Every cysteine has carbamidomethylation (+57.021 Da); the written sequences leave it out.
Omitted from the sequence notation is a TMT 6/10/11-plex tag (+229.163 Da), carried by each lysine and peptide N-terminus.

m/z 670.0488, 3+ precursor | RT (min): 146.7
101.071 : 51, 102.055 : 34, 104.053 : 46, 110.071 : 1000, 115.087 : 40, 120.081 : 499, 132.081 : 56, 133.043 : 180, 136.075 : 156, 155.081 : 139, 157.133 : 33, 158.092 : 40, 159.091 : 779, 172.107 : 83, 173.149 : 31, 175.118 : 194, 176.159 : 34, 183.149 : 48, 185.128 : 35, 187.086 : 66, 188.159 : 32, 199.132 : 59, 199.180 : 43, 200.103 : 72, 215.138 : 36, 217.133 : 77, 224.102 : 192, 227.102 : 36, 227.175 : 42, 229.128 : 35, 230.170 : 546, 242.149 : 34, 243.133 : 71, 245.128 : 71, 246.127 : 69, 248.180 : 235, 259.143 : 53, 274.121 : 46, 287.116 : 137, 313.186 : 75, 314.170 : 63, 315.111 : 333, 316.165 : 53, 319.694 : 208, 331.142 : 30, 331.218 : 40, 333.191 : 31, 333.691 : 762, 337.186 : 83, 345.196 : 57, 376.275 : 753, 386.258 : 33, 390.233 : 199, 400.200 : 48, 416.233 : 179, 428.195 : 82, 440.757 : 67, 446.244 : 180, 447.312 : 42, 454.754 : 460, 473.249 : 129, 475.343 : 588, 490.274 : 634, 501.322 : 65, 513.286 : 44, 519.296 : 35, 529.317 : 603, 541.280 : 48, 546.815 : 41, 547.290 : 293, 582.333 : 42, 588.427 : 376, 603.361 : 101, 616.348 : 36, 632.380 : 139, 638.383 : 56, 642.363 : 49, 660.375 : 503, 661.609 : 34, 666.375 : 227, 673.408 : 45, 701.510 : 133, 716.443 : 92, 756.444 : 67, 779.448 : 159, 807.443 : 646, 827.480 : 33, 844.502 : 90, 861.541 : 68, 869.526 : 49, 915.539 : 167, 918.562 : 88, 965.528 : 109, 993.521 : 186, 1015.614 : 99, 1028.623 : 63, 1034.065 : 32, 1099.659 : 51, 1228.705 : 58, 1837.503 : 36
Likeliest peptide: TDTIFWPGCLLVK [99%]
Calculated mass: 2007.1269 Da
Error: -1.2 ppm
Backbone bonds with an ion: 12 of 12
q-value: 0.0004
Taxon: Mus musculus
Neutral mass: 2007.125 Da
Stretches of unproven order: none
Explained peaks: 376.275 is y1 +K, 475.343 is y2 +V, 588.427 is y3 +L, 701.510 is y4 +L, 861.541 is y5 +C, 918.562 is y6 +G, 1015.614 is y7 +P, 331.218 is b1 +T, 446.244 is b2 +D, 547.290 is b3 +T, 660.375 is b4 +I, 807.443 is b5 +F, 993.521 is b6 +W, 666.375 is y9-NH3²⁺, 642.363 is b4-H2O, 519.296 is a3, 632.380 is a4, 779.448 is a5, 965.528 is a6, 315.111 is internal PGC, 331.142 is internal GCL, 428.195 is internal PGCL, 541.280 is internal PGCLL, 120.081 is F immonium, 133.043 is C(cam) immonium, 159.091 is W immonium, 230.170 is tag ion

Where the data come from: organism=Mus musculus. Conditions of this sample: material: primary lung fibroblasts; tmt channels: control, hypoosmotic, hyperosmotic, low temperature, high temperature (duplicates) mixed in one run. Enzymatic digestion was performed using trypsin. The instrument was Q Exactive, and the fragmentation method was HCD.